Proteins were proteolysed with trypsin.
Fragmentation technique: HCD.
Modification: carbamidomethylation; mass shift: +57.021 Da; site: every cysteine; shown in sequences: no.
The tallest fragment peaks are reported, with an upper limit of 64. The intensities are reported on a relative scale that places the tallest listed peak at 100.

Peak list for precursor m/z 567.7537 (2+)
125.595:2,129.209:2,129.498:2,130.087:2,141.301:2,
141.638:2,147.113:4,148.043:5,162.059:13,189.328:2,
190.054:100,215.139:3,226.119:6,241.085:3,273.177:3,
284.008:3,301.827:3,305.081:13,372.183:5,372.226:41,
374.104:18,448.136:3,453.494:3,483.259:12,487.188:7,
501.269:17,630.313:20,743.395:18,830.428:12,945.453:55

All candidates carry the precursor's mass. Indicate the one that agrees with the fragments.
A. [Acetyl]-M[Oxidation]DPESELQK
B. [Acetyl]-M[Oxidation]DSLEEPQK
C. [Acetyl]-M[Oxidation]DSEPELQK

Option B.

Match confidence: 0.99
Labelled peaks: b1 (190.054), y8 (945.453), y3 (372.226), y5 (630.313), y6 (743.395), b3-H2O (374.104), y4 (501.269), b2 (305.081), a1 (162.059), y7 (830.428), y4-H2O (483.259), b4-H2O (487.188), int PQ (226.119), y1 (147.113), y1-NH3 (130.087)